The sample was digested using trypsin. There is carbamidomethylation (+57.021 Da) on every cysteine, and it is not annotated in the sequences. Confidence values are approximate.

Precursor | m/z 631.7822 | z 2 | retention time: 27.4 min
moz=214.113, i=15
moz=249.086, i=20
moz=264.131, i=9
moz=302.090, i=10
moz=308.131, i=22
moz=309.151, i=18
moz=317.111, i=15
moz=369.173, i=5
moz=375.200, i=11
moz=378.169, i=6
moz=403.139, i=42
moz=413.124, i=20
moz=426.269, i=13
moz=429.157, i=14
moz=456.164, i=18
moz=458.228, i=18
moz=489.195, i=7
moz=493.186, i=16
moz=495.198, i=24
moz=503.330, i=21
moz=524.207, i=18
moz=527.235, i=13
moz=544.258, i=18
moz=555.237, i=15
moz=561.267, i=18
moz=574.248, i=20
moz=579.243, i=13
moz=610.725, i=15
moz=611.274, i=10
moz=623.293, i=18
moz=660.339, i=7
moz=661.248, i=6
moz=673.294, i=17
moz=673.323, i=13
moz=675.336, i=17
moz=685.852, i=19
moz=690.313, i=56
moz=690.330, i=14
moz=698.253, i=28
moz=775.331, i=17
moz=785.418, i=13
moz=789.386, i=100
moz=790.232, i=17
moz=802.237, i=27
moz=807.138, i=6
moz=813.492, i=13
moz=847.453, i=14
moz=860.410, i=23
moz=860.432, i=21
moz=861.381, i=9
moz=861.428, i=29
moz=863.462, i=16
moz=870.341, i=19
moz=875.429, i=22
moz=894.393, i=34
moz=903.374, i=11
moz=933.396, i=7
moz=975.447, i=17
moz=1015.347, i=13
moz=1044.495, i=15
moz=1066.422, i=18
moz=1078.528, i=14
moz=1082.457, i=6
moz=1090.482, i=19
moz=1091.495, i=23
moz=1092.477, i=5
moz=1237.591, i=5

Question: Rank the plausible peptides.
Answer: TADDAVEWAER 0.99

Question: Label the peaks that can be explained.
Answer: 375.20 y3, 403.14 b4, 456.16 b5-H2O, 544.26 y4-NH3, 555.24 b6-H2O, 561.27 y4, 673.29 y5-NH3, 690.31 y5, 789.39 y6, 860.43 y7, 870.34 b8-H2O, 975.45 y8, 1090.48 y9

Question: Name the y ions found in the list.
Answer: y3, y4, y5, y6, y7, y8 and y9.

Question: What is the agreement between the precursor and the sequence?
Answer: Taking 631.7860 as the calculated m/z, the error equals -6.1 ppm.

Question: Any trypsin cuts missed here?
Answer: Missed cleavages: none.

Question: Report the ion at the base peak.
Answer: The ion observed at m/z 789.386 is y6. It represents the last 6 residues (VEWAER), charge 1+.